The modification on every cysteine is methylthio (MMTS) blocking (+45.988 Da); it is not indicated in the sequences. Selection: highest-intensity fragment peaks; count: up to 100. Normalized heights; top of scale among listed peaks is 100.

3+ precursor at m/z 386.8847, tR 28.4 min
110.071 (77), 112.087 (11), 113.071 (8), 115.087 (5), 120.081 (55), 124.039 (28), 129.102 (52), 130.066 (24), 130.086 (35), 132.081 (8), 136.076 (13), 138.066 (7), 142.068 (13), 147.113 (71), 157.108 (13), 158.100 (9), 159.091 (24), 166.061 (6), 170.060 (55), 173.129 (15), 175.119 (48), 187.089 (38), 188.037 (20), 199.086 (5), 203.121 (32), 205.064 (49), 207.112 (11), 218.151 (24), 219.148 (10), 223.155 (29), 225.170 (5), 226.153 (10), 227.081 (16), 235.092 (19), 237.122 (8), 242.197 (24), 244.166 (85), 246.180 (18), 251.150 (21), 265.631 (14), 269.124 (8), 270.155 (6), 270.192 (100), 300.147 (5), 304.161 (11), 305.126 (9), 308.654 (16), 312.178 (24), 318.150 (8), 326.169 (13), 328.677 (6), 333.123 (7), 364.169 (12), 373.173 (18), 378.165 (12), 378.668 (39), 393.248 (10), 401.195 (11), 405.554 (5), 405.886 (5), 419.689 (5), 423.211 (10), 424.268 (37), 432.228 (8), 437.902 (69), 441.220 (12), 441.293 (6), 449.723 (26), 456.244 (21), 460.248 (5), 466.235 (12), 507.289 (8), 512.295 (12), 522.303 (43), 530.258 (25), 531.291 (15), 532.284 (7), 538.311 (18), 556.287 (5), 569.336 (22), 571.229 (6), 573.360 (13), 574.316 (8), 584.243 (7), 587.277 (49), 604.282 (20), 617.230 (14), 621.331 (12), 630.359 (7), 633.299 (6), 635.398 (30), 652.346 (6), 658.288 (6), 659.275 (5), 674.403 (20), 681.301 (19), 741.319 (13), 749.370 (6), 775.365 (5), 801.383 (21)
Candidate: RIPGNNNFVK
Probability: 99%
PTMs: none; Calculated mass: 1157.6305 Da; Matched intensity: 27%; Cleavages seen: 7 of 9; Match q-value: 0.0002; Protein match: Glycerol kinase (Gk, Q63060); Position in protein: 129-138; Organism: Rattus norvegicus; Measured neutral mass: 1157.632 Da; Order not shown by the fragments: R1-I2, P3-G4
Ions assigned: 147.113 (y1 +K); 246.180 (y2 +V); 393.248 (y3 +F); 507.289 (y4 +N); 621.331 (y5 +N); 270.192 (b2 +RI); 424.268 (b4 +PG); 538.311 (b5 +N); 652.346 (b6 +N); 129.102 (y1-H2O); 130.086 (y1-NH3); 775.365 (y7-NH3); 175.119 (b3-H2O^2); 749.370 (b7-NH3); 242.197 (a2); 269.124 (int. PGN); 112.087 (imm(R-NH3)); 120.081 (imm(F))

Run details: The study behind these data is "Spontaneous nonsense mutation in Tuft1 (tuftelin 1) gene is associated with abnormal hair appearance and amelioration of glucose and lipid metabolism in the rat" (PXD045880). Sample source (organism): Rattus norvegicus. Liver powder solubilised in 1% SDS, reduced with TCEP, alkylated with MMTS, SP4 cleanup, Lys-C/trypsin digestion, C18 desalting; 50 cm C18 nanoLC, 120 min gradient, Orbitrap Exploris 480 DDA with FAIMS (-40/-60 V). Experimental condition: strain: BXH6 recombinant inbred; material: liver; genotype: wild type. For digestion, trypsin was used. Note that the data were acquired on Orbitrap Exploris 480 with HCD fragmentation.